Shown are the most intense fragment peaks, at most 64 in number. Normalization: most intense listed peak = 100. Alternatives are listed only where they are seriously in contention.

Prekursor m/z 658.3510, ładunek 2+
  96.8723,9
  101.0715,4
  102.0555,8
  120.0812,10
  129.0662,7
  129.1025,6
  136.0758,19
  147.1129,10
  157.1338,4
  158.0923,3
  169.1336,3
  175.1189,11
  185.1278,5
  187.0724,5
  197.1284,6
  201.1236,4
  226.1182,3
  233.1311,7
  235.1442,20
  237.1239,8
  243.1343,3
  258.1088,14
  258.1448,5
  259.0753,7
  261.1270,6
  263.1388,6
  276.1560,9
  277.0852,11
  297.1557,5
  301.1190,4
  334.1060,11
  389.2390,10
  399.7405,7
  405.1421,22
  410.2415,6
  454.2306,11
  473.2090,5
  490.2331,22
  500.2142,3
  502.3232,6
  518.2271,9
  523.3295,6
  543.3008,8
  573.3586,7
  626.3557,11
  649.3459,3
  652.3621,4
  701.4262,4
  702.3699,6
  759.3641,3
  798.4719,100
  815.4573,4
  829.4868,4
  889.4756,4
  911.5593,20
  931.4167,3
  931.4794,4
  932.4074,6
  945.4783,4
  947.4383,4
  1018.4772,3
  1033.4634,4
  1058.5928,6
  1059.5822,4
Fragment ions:
- 101.0715: a2
- 102.0555: imm. E
- 129.0662: b2
- 129.1025: y1-H2O
- 147.1129: y1
- 157.1338: AL-CO internal
- 185.1278: AL internal
- 187.0724: GE internal
- 226.1182: PQ internal
- 233.1311: M(ox)L-CO internal
- 243.1343: LE internal
- 258.1088: b3
- 258.1448: y2-H2O
- 259.0753: EM(ox)-H2O internal
- 261.1270: M(ox)L internal
- 276.1560: y2
- 277.0852: EM(ox) internal
- 297.1557: PQA internal
- 334.1060: GEM(ox) internal
- 389.2390: y3
- 399.7405: y7^2
- 405.1421: b4
- 410.2415: LPQA internal
- 454.2306: b5-CH4SO
- 490.2331: a5
- 500.2142: b5-H2O
- 502.3232: y4
- 518.2271: b5
- 573.3586: y5
- 626.3557: precursor-CH4SO^2
- 649.3459: precursor-H2O^2
- 652.3621: PQALLE internal
- 701.4262: y6
- 798.4719: y7
- 911.5593: y8
- 1058.5928: y9
Candidate: AGEM(ox)LPQALLEK - confident
Modified residues: oxidation on M4; Matched intensity: 69%; Bond coverage: 10 of 11; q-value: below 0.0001; Order taken from the database: A1-G2

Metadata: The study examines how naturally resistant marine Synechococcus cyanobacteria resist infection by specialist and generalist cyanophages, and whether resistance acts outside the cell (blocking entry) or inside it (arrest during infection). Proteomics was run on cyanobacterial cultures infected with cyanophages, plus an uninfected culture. Protein digestion was performed with trypsin. Instrument: Q Exactive, HCD.